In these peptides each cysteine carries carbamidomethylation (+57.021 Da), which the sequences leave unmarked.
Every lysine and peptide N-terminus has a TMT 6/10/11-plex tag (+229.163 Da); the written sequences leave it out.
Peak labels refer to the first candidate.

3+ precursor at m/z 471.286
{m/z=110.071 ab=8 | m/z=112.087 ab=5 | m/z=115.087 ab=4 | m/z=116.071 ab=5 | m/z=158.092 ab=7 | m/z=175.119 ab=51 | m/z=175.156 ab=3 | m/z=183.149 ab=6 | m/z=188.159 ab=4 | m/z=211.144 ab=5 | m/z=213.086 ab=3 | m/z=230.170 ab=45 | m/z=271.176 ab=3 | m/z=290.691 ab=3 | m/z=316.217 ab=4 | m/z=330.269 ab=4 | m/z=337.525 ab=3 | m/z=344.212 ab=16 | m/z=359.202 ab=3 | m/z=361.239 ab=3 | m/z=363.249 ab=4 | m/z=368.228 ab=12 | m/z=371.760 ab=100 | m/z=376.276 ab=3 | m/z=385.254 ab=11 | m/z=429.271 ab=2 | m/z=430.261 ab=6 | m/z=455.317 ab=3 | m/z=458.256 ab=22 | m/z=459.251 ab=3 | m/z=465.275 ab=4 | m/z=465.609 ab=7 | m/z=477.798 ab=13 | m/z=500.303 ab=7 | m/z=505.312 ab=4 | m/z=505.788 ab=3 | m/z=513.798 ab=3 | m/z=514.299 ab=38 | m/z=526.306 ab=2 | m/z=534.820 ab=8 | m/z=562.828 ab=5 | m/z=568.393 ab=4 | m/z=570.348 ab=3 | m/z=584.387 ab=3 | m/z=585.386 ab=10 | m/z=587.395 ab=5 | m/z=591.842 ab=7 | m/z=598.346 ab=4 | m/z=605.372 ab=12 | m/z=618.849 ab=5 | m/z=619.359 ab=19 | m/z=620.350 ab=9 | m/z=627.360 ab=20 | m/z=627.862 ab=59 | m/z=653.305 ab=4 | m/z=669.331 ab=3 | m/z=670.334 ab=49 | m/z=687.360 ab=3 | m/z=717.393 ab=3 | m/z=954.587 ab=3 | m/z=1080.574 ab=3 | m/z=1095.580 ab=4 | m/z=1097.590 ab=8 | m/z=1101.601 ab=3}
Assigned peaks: y1 +R 175.12, y3 +PL 385.25, y4²⁺ +K 371.76, y5²⁺ +D 429.27, y6 +P 954.59, y6²⁺ 477.80, y7²⁺ +N 534.82, b1 +N 344.21, b2 +N 458.26, b4 +PD 670.33, b5²⁺ +K 514.30, b6²⁺ +P 562.83, y1-NH3 158.09, y2-NH3 271.18, y3-NH3 368.23, y4-NH3²⁺ 363.25, y7-NH3²⁺ 526.31, b4-NH3 653.31, b5-NH3²⁺ 505.79, a1 316.22, a2 430.26, precursor-H2O³⁺ 465.28, precursor-NH3³⁺ 465.61, int PL-CO 183.15, int PL 211.14, int PD 213.09, int KP 455.32, imm(R-NH3) 112.09, intact tag 230.17
Top candidate: NNPDKPLR [99%]
Monoisotopic mass: 1410.8349 Da
Bonds covered: 7 of 7
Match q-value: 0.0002
Protein: WD repeat-containing protein 1 (WDR1, O93277)
Residues: 309-316
Species: Gallus gallus
Observed mass: 1410.836 Da
Order not shown by the fragments: none

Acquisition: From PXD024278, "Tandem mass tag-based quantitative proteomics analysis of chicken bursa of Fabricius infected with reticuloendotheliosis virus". This one is from Gallus gallus. The sample: strain: specific-pathogen-free chicken; material: bursa of Fabricius; fraction: 5. Protein digestion was performed with trypsin. Fragmentation: HCD; instrument: Q Exactive Plus.